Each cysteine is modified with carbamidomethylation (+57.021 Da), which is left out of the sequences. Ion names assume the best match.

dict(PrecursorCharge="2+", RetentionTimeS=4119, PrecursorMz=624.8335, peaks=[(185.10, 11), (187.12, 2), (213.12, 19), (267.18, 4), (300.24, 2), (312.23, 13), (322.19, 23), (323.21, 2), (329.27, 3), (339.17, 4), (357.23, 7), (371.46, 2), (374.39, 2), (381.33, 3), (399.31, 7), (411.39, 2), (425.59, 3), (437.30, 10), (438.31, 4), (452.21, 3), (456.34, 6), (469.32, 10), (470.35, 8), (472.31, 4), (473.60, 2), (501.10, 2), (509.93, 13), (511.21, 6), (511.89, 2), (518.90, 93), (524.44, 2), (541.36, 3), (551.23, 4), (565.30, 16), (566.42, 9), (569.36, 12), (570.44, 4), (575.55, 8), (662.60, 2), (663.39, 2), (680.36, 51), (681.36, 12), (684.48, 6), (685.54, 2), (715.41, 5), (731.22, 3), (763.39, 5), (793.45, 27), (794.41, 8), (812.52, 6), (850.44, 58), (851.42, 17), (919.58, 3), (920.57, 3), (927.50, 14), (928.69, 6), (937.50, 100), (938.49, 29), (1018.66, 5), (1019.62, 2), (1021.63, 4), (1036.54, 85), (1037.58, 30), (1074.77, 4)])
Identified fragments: 322.19 [y2], 437.30 [y3], 565.30 [y4], 680.36 [y5], 793.45 [y6], 850.44 [y7], 937.50 [y8], 469.32 [y8²⁺], 1036.54 [y9], 518.90 [y9²⁺], 575.55 [y10²⁺], 213.12 [b2], 312.23 [b3], 399.31 [b4], 456.34 [b5], 569.36 [b6], 684.48 [b7], 812.52 [b8], 927.50 [b9], 509.93 [y9-H2O²⁺], 381.33 [b4-H2O], 185.10 [a2], 541.36 [a6], 570.44 [b6+i], 681.36 [y5+i], 685.54 [b7+i], 794.41 [y6+i], 851.42 [y7+i], 928.69 [b9+i], 938.49 [y8+i], 1037.58 [y9+i]
Possible peptides: {"VIVSGLDQDFR": "very high, 99%"}
Mods: none | Error: +1.2 ppm | Share of listed intensity explained: 86% | Residues whose order the peaks leave open: F10-R11

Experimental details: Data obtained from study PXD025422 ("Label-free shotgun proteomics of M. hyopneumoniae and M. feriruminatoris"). The study's record names Mesomycoplasma hyopneumoniae 232 and Mycoplasma feriruminatoris. Sample conditions: strain: 232; material: cells; medium: Hayflick medium without glucose with 0.5% sodium pyruvate; time: 48 h growth. Proteins were cut into peptides with trypsin. Setup: LTQ Orbitrap Velos, CID. MS2 resolution: low (0.5 m/z tolerance).